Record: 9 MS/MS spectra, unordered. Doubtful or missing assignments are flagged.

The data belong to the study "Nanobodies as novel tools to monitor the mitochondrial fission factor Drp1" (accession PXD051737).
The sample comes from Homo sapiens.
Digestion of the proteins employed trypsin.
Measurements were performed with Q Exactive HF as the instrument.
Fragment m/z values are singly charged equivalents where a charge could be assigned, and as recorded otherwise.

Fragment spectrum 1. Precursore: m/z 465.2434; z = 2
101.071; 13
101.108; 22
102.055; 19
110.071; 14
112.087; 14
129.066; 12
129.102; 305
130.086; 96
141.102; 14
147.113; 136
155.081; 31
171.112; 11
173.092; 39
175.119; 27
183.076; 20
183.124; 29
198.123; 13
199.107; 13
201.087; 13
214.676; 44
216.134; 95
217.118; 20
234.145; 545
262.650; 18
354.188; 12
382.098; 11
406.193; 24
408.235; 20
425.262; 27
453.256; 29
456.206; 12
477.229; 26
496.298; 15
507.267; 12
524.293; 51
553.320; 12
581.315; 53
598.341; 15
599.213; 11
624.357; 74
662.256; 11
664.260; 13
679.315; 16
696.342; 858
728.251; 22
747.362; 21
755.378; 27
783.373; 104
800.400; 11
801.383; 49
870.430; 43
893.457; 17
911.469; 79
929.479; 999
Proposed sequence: (+26)-RGNVAGDSK
Estimated confidence: likely, 80%
Annotated peaks:
101.071; 13 = int(AG-28)
101.108; 22 = immonium K
102.055; 19 = ?
110.071; 14 = ?
112.087; 14 = immonium R-17
129.066; 12 = int(AG)
129.102; 305 = y1-18
130.086; 96 = y1-17
141.102; 14 = ?
147.113; 136 = y1
155.081; 31 = ?
171.112; 11 = int(VA)
173.092; 39 = ?
175.119; 27 = ?
183.076; 20 = ?
183.124; 29 = b1
198.123; 13 = ?
199.107; 13 = ?
201.087; 13 = ?
214.676; 44 = ?
216.134; 95 = y2-18
217.118; 20 = y2-17
234.145; 545 = y2
262.650; 18 = b5^2+
354.188; 12 = b3
382.098; 11 = ?
406.193; 24 = y4
408.235; 20 = ?
425.262; 27 = a4
453.256; 29 = b4
456.206; 12 = ?
477.229; 26 = y5
496.298; 15 = a5
507.267; 12 = b5-17
524.293; 51 = b5
553.320; 12 = a6
581.315; 53 = b6
598.341; 15 = ?
599.213; 11 = ?
624.357; 74 = ?
662.256; 11 = ?
664.260; 13 = ?
679.315; 16 = b7-17
696.342; 858 = b7
728.251; 22 = ?
747.362; 21 = y8
755.378; 27 = a8
783.373; 104 = b8
800.400; 11 = ?
801.383; 49 = ?
870.430; 43 = ?
893.457; 17 = ?
911.469; 79 = ?
929.479; 999 = p

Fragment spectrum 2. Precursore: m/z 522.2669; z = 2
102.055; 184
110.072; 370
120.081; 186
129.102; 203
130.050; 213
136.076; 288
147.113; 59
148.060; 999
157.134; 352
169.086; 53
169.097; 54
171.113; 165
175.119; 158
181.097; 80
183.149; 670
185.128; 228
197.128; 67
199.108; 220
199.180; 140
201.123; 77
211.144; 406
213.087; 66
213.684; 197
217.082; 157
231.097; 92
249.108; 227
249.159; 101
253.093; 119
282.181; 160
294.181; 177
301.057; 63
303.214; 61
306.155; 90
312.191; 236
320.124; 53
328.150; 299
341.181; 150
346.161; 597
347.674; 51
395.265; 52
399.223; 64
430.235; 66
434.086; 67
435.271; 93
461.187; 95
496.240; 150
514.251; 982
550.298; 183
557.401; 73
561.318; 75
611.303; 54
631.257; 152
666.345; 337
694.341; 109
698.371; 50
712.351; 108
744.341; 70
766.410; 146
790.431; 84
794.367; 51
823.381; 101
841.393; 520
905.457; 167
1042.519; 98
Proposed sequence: LAPITSDPTE
Estimated confidence: confident, 99%
Bond coverage: 7 of 9
Protein's organism: Homo sapiens
Specificity: one end was not made by the enzyme
Annotated peaks:
102.055; 184 = immonium E
110.072; 370 = ?
120.081; 186 = ?
129.102; 203 = ?
130.050; 213 = y1-18
136.076; 288 = ?
147.113; 59 = ?
148.060; 999 = y1
157.134; 352 = a2
169.086; 53 = ?
169.097; 54 = ?
171.113; 165 = ?
175.119; 158 = ?
181.097; 80 = ?
183.149; 670 = ?
185.128; 228 = b2
197.128; 67 = ?
199.108; 220 = ?
199.180; 140 = ?
201.123; 77 = ?
211.144; 406 = ?
213.087; 66 = ?
213.684; 197 = ?
217.082; 157 = ?
231.097; 92 = y2-18
249.108; 227 = y2
249.159; 101 = ?
253.093; 119 = ?
282.181; 160 = b3
294.181; 177 = int(PIT-18)
301.057; 63 = ?
303.214; 61 = ?
306.155; 90 = ?
312.191; 236 = int(PIT)
320.124; 53 = ?
328.150; 299 = y3-18
341.181; 150 = ?
346.161; 597 = y3
347.674; 51 = ?
395.265; 52 = b4
399.223; 64 = int(PITS)
430.235; 66 = ?
434.086; 67 = ?
435.271; 93 = ?
461.187; 95 = y4
496.240; 150 = ?
514.251; 982 = int(PITSD)
550.298; 183 = ?
557.401; 73 = ?
561.318; 75 = ?
611.303; 54 = int(PITSDP)
631.257; 152 = y6-18
666.345; 337 = ?
694.341; 109 = ?
698.371; 50 = b7
712.351; 108 = ?
744.341; 70 = y7-18
766.410; 146 = ?
790.431; 84 = ?
794.367; 51 = ?
823.381; 101 = ?
841.393; 520 = y8-18
905.457; 167 = ?
1042.519; 98 = ?

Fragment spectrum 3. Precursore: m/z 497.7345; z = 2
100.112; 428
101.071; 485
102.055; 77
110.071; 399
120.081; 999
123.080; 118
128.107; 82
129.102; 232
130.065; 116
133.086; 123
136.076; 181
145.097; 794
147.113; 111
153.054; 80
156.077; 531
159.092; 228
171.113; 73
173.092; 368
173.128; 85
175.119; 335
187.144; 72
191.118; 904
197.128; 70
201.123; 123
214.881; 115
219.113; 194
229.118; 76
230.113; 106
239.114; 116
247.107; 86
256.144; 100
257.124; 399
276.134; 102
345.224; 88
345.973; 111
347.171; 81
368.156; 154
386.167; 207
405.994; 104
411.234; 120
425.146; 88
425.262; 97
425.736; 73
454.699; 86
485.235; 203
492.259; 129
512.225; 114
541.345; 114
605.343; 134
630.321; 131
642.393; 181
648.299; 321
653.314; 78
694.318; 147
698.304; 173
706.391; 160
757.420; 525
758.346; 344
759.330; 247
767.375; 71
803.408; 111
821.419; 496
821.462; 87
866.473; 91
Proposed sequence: AFQYVETH
Estimated confidence: confident, 99%
Bond coverage: 6 of 7
Protein's organism: Homo sapiens
Specificity: one end was not made by the enzyme
Annotated peaks:
100.112; 428 = ?
101.071; 485 = immonium Q
102.055; 77 = immonium E
110.071; 399 = immonium H
120.081; 999 = immonium F
123.080; 118 = ?
128.107; 82 = ?
129.102; 232 = ?
130.065; 116 = ?
133.086; 123 = ?
136.076; 181 = immonium Y
145.097; 794 = ?
147.113; 111 = ?
153.054; 80 = ?
156.077; 531 = y1
159.092; 228 = ?
171.113; 73 = ?
173.092; 368 = ?
173.128; 85 = ?
175.119; 335 = ?
187.144; 72 = ?
191.118; 904 = a2
197.128; 70 = ?
201.123; 123 = ?
214.881; 115 = ?
219.113; 194 = b2
229.118; 76 = ?
230.113; 106 = ?
239.114; 116 = y2-18
247.107; 86 = ?
256.144; 100 = ?
257.124; 399 = y2
276.134; 102 = ?
345.224; 88 = ?
345.973; 111 = ?
347.171; 81 = b3
368.156; 154 = y3-18
386.167; 207 = y3
405.994; 104 = ?
411.234; 120 = ?
425.146; 88 = ?
425.262; 97 = ?
425.736; 73 = ?
454.699; 86 = ?
485.235; 203 = y4
492.259; 129 = ?
512.225; 114 = ?
541.345; 114 = ?
605.343; 134 = ?
630.321; 131 = ?
642.393; 181 = ?
648.299; 321 = y5
653.314; 78 = ?
694.318; 147 = ?
698.304; 173 = ?
706.391; 160 = ?
757.420; 525 = ?
758.346; 344 = y6-18
759.330; 247 = y6-17
767.375; 71 = ?
803.408; 111 = ?
821.419; 496 = ?
821.462; 87 = ?
866.473; 91 = ?

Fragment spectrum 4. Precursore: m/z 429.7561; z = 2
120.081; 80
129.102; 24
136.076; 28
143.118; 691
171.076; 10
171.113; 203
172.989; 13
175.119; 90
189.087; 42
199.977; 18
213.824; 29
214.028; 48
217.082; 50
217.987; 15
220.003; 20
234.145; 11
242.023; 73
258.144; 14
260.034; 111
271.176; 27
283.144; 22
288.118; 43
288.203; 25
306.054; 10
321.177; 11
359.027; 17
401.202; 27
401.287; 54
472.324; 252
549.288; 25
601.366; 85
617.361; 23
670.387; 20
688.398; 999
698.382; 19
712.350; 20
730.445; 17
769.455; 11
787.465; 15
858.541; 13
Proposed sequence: AVSEALIR
Estimated confidence: confident, 99%
Bond coverage: 7 of 7
Protein's organism: Homo sapiens
Specificity: one end was not made by the enzyme
Annotated peaks:
120.081; 80 = ?
129.102; 24 = ?
136.076; 28 = ?
143.118; 691 = a2
171.076; 10 = ?
171.113; 203 = b2
172.989; 13 = ?
175.119; 90 = y1
189.087; 42 = int(SE-28)
199.977; 18 = ?
213.824; 29 = ?
214.028; 48 = ?
217.082; 50 = int(SE)
217.987; 15 = ?
220.003; 20 = ?
234.145; 11 = ?
242.023; 73 = ?
258.144; 14 = b3
260.034; 111 = ?
271.176; 27 = y2-17
283.144; 22 = ?
288.118; 43 = int(SEA)
288.203; 25 = y2
306.054; 10 = ?
321.177; 11 = ?
359.027; 17 = ?
401.202; 27 = int(SEAL)
401.287; 54 = y3
472.324; 252 = y4
549.288; 25 = ?
601.366; 85 = y5
617.361; 23 = ?
670.387; 20 = y6-18
688.398; 999 = y6
698.382; 19 = ?
712.350; 20 = ?
730.445; 17 = ?
769.455; 11 = y7-18
787.465; 15 = y7
858.541; 13 = ?

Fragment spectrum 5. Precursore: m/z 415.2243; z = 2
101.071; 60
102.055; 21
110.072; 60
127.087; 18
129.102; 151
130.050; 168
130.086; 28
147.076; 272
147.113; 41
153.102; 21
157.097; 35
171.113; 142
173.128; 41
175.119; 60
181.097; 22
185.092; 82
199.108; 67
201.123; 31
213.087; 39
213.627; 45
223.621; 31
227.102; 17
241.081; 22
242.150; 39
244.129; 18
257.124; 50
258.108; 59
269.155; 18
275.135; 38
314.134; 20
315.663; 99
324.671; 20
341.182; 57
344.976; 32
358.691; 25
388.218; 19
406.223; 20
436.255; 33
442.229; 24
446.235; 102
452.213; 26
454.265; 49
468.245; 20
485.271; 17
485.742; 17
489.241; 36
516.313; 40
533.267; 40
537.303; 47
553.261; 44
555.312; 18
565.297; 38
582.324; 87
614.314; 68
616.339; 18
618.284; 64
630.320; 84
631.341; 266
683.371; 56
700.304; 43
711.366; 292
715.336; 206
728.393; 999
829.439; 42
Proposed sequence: TPDKLQQ
Estimated confidence: confident, 99%
Bond coverage: 6 of 6
Specificity: one end was not made by the enzyme
Annotated peaks:
101.071; 60 = immonium Q
102.055; 21 = ?
110.072; 60 = ?
127.087; 18 = ?
129.102; 151 = ?
130.050; 168 = y1-17
130.086; 28 = ?
147.076; 272 = y1
147.113; 41 = ?
153.102; 21 = ?
157.097; 35 = ?
171.113; 142 = a2
173.128; 41 = ?
175.119; 60 = ?
181.097; 22 = b2-18
185.092; 82 = int(PD-28)
199.108; 67 = b2
201.123; 31 = ?
213.087; 39 = int(PD)
213.627; 45 = ?
223.621; 31 = ?
227.102; 17 = ?
241.081; 22 = ?
242.150; 39 = int(LQ)
244.129; 18 = int(DK)
257.124; 50 = y2-18
258.108; 59 = y2-17
269.155; 18 = b5-18^2+
275.135; 38 = y2
314.134; 20 = b3
315.663; 99 = ?
324.671; 20 = ?
341.182; 57 = int(PDK)
344.976; 32 = ?
358.691; 25 = ?
388.218; 19 = y3
406.223; 20 = p-18^2+
436.255; 33 = ?
442.229; 24 = b4
446.235; 102 = ?
452.213; 26 = ?
454.265; 49 = int(PDKL)
468.245; 20 = ?
485.271; 17 = int(DKLQ)
485.742; 17 = ?
489.241; 36 = ?
516.313; 40 = y4
533.267; 40 = ?
537.303; 47 = b5-18
553.261; 44 = ?
555.312; 18 = b5
565.297; 38 = ?
582.324; 87 = int(PDKLQ)
614.314; 68 = y5-17
616.339; 18 = ?
618.284; 64 = ?
630.320; 84 = ?
631.341; 266 = y5
683.371; 56 = b6
700.304; 43 = ?
711.366; 292 = y6-17
715.336; 206 = ?
728.393; 999 = y6
829.439; 42 = p

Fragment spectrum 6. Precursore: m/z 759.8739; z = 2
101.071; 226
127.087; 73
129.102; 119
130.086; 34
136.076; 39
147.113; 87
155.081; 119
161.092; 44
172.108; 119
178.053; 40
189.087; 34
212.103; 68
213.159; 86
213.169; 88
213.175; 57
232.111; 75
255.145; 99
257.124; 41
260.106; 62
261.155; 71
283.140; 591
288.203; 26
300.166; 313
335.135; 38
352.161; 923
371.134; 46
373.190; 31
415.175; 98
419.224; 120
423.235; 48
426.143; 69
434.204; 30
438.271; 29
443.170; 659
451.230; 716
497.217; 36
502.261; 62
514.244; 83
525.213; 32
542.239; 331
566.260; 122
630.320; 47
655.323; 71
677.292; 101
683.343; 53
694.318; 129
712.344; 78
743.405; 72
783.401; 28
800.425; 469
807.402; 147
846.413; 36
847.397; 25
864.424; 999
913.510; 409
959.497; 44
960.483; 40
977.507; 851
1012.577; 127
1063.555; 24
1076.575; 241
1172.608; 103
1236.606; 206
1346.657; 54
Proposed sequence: (+26)-AGQC(cam)VIGLQM(ox)GTNK
Estimated confidence: likely, 80%
Annotated peaks:
101.071; 226 = immonium Q
127.087; 73 = a2
129.102; 119 = y1-18
130.086; 34 = y1-17
136.076; 39 = ?
147.113; 87 = y1
155.081; 119 = b2
161.092; 44 = ?
172.108; 119 = ?
178.053; 40 = ?
189.087; 34 = ?
212.103; 68 = ?
213.159; 86 = int(VI)
213.169; 88 = ?
213.175; 57 = ?
232.111; 75 = int(C(cam)V-28)
255.145; 99 = a3
257.124; 41 = ?
260.106; 62 = int(C(cam)V)
261.155; 71 = y2
283.140; 591 = b3
288.203; 26 = ?
300.166; 313 = ?
335.135; 38 = ?
352.161; 923 = ?
371.134; 46 = ?
373.190; 31 = int(C(cam)VI)
415.175; 98 = a4
419.224; 120 = y4
423.235; 48 = ?
426.143; 69 = b4-17
434.204; 30 = ?
438.271; 29 = ?
443.170; 659 = b4
451.230; 716 = ?
497.217; 36 = ?
502.261; 62 = y5-64
514.244; 83 = a5
525.213; 32 = b5-17
542.239; 331 = b5
566.260; 122 = y5
630.320; 47 = y6-64
655.323; 71 = b6
677.292; 101 = y6-17
683.343; 53 = ?
694.318; 129 = y6
712.344; 78 = b7
743.405; 72 = y7-64
783.401; 28 = ?
800.425; 469 = y8-64
807.402; 147 = y7
846.413; 36 = y8-18
847.397; 25 = y8-17
864.424; 999 = y8
913.510; 409 = y9-64
959.497; 44 = y9-18
960.483; 40 = y9-17
977.507; 851 = y9
1012.577; 127 = y10-64
1063.555; 24 = ?
1076.575; 241 = y10
1172.608; 103 = y11-64
1236.606; 206 = y11
1346.657; 54 = y12-18

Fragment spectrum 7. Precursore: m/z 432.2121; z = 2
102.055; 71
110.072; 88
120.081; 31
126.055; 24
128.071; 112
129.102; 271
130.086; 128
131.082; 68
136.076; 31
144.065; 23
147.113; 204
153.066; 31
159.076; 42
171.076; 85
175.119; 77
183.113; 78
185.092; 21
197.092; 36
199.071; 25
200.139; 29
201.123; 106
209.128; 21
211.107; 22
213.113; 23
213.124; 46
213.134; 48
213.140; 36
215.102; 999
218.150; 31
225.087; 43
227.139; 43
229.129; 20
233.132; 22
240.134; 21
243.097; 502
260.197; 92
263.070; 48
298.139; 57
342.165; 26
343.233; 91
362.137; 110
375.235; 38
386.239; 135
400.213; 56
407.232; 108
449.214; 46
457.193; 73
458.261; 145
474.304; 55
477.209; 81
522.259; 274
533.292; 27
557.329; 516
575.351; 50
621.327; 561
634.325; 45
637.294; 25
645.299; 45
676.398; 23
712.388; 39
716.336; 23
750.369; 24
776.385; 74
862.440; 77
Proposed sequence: (+26)-SEVDM(ox)LK
Estimated confidence: likely, 80%
Annotated peaks:
102.055; 71 = immonium E
110.072; 88 = ?
120.081; 31 = ?
126.055; 24 = ?
128.071; 112 = ?
129.102; 271 = y1-18
130.086; 128 = y1-17
131.082; 68 = ?
136.076; 31 = ?
144.065; 23 = ?
147.113; 204 = y1
153.066; 31 = ?
159.076; 42 = ?
171.076; 85 = ?
175.119; 77 = ?
183.113; 78 = ?
185.092; 21 = ?
197.092; 36 = ?
199.071; 25 = ?
200.139; 29 = ?
201.123; 106 = ?
209.128; 21 = ?
211.107; 22 = ?
213.113; 23 = ?
213.124; 46 = ?
213.134; 48 = ?
213.140; 36 = ?
215.102; 999 = a2
218.150; 31 = ?
225.087; 43 = b2-18
227.139; 43 = ?
229.129; 20 = ?
233.132; 22 = ?
240.134; 21 = ?
243.097; 502 = b2
260.197; 92 = y2
263.070; 48 = int(DM(ox))
298.139; 57 = ?
342.165; 26 = b3
343.233; 91 = y3-64
362.137; 110 = int(VDM(ox))
375.235; 38 = ?
386.239; 135 = ?
400.213; 56 = p-64^2+
407.232; 108 = y3
449.214; 46 = ?
457.193; 73 = b4
458.261; 145 = y4-64
474.304; 55 = ?
477.209; 81 = ?
522.259; 274 = y4
533.292; 27 = ?
557.329; 516 = y5-64
575.351; 50 = ?
621.327; 561 = y5
634.325; 45 = ?
637.294; 25 = ?
645.299; 45 = ?
676.398; 23 = ?
712.388; 39 = ?
716.336; 23 = ?
750.369; 24 = y6
776.385; 74 = ?
862.440; 77 = ?

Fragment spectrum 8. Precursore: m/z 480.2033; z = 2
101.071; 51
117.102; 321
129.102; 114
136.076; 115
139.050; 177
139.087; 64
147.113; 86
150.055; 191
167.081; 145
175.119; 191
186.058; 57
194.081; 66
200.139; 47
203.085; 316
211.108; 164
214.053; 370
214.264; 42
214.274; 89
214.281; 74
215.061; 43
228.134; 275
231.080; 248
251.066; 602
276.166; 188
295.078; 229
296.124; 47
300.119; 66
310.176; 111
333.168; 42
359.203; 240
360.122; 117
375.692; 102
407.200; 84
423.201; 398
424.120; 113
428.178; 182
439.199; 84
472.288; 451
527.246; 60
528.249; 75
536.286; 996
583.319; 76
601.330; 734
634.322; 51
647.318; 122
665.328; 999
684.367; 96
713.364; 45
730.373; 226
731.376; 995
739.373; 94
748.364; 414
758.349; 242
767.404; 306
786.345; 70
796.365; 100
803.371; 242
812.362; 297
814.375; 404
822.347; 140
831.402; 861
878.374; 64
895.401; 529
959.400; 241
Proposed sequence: M(diox)MEIM(ox)TR
Estimated confidence: probable, 85%
Not ruled out: MM(diox)EIM(ox)TR (unlikely, 5%)
Bond coverage: 6 of 6
Protein's organism: Homo sapiens
Annotated peaks (best match):
101.071; 51 = ?
117.102; 321 = ?
129.102; 114 = ?
136.076; 115 = ?
139.050; 177 = ?
139.087; 64 = ?
147.113; 86 = ?
150.055; 191 = ?
167.081; 145 = ?
175.119; 191 = y1
186.058; 57 = ?
194.081; 66 = ?
200.139; 47 = ?
203.085; 316 = ?
211.108; 164 = ?
214.053; 370 = ?
214.264; 42 = ?
214.274; 89 = ?
214.281; 74 = ?
215.061; 43 = ?
228.134; 275 = ?
231.080; 248 = ?
251.066; 602 = ?
276.166; 188 = y2
295.078; 229 = b2
296.124; 47 = ?
300.119; 66 = ?
310.176; 111 = ?
333.168; 42 = y5^2+
359.203; 240 = y3-64
360.122; 117 = ?
375.692; 102 = ?
407.200; 84 = ?
423.201; 398 = y3
424.120; 113 = b3
428.178; 182 = ?
439.199; 84 = ?
472.288; 451 = y4-64
527.246; 60 = ?
528.249; 75 = ?
536.286; 996 = y4
583.319; 76 = ?
601.330; 734 = y5-64
634.322; 51 = ?
647.318; 122 = y5-18
665.328; 999 = y5
684.367; 96 = ?
713.364; 45 = ?
730.373; 226 = ?
731.376; 995 = ?
739.373; 94 = ?
748.364; 414 = ?
758.349; 242 = ?
767.404; 306 = ?
786.345; 70 = ?
796.365; 100 = y6
803.371; 242 = ?
812.362; 297 = ?
814.375; 404 = ?
822.347; 140 = ?
831.402; 861 = ?
878.374; 64 = ?
895.401; 529 = ?
959.400; 241 = p

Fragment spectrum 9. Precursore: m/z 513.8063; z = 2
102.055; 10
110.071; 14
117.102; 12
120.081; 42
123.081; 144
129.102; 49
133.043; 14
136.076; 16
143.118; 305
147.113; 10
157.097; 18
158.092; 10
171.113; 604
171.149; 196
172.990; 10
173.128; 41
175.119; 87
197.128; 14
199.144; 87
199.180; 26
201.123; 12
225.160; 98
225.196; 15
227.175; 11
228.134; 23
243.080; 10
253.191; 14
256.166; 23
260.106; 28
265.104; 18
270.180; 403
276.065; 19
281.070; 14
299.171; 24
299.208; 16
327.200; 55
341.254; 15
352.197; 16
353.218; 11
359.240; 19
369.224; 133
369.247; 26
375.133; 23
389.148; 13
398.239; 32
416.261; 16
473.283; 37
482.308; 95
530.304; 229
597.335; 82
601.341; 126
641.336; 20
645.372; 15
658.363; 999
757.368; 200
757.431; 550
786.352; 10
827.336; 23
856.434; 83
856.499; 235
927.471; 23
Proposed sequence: AVVVGAGGAGLR
Estimated confidence: confident, 99%
Bond coverage: 8 of 11
Protein's organism: Homo sapiens
Specificity: one end was not made by the enzyme
Annotated peaks:
102.055; 10 = ?
110.071; 14 = ?
117.102; 12 = ?
120.081; 42 = ?
123.081; 144 = ?
129.102; 49 = int(VG-28)
133.043; 14 = ?
136.076; 16 = ?
143.118; 305 = a2
147.113; 10 = ?
157.097; 18 = int(VG)
158.092; 10 = y1-17
171.113; 604 = b2
171.149; 196 = int(VV-28)
172.990; 10 = ?
173.128; 41 = ?
175.119; 87 = y1
197.128; 14 = ?
199.144; 87 = int(VV)
199.180; 26 = ?
201.123; 12 = ?
225.160; 98 = ?
225.196; 15 = ?
227.175; 11 = ?
228.134; 23 = int(VGA)
243.080; 10 = ?
253.191; 14 = ?
256.166; 23 = int(VVG)
260.106; 28 = ?
265.104; 18 = ?
270.180; 403 = b3
276.065; 19 = ?
281.070; 14 = ?
299.171; 24 = int(GAGL)
299.208; 16 = ?
327.200; 55 = int(VVGA)
341.254; 15 = a4
352.197; 16 = ?
353.218; 11 = ?
359.240; 19 = ?
369.224; 133 = ?
369.247; 26 = b4
375.133; 23 = ?
389.148; 13 = ?
398.239; 32 = ?
416.261; 16 = y4
473.283; 37 = y5
482.308; 95 = ?
530.304; 229 = y6
597.335; 82 = ?
601.341; 126 = y7
641.336; 20 = y8-17
645.372; 15 = ?
658.363; 999 = y8
757.368; 200 = ?
757.431; 550 = y9
786.352; 10 = ?
827.336; 23 = ?
856.434; 83 = ?
856.499; 235 = y10
927.471; 23 = ?